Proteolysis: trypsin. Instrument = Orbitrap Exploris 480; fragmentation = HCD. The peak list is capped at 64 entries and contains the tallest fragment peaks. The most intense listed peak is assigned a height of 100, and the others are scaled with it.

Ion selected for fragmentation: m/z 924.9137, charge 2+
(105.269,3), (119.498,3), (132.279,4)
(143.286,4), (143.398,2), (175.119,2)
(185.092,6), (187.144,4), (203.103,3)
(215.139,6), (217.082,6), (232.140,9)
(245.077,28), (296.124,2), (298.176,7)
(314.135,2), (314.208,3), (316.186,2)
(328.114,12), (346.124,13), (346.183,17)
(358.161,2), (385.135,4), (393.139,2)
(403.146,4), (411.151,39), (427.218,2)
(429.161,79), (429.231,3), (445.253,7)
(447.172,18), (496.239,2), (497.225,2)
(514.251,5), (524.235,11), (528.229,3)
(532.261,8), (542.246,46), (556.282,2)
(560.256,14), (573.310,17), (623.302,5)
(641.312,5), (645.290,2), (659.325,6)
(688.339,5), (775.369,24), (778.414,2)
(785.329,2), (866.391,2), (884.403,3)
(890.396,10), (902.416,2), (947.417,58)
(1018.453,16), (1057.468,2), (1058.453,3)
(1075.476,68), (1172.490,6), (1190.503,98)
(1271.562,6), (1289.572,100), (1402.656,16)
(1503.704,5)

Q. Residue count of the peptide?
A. A total of 18 residues.

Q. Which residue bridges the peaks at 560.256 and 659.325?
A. A gap of 99.069 fits valine (V), residue mass 99.068.

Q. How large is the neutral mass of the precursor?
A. Applying (m/z − 1.00728) × 2 yields 1847.813 Da.

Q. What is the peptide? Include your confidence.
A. DETTIVDGAGDSDQVNGR
Conf.: 0.99

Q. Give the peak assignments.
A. y(1) at 175.119; y(2) at 232.140; y(3) at 346.183; y(4) at 445.253; y(5) at 573.310; y(6) at 688.339; y(7) at 775.369; y(8) at 890.396; y(9) at 947.417; y(10) at 1018.453; y(11) at 1075.476; y(12) at 1190.503; y(13) at 1289.572; y(13)(2+) at 645.290; y(14) at 1402.656; y(15) at 1503.704; b(2) at 245.077; b(3) at 346.124; b(4) at 447.172; b(5) at 560.256; b(6) at 659.325; b(9) at 902.416; y(5)-NH3 at 556.282; y(11)-H2O at 1057.468; y(11)-NH3 at 1058.453; y(12)-H2O at 1172.490; y(13)-H2O at 1271.562; b(3)-H2O at 328.114; b(4)-H2O at 429.161; b(5)-H2O at 542.246; b(6)-H2O at 641.312; b(9)-H2O at 884.403; a(2) at 217.082; a(5) at 532.261; int(TT-H2O) at 185.092; int(TI-CO) at 187.144; int(TT) at 203.103; int(TI) at 215.139; int(TTI-H2O) at 298.176; int(TIV) at 314.208; int(TTI) at 316.186; int(TIVD) at 429.231

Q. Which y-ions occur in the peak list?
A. y1, y2, y3, y4, y5, y6, y7, y8, y9, y10, y11, y12, y13, y14 and y15.

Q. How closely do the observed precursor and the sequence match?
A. The calculated m/z is 924.9139, so the error is -0.3 ppm.

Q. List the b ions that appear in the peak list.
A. b2, b3, b4, b5, b6 and b9.

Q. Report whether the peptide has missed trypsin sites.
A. Missed cleavages: none.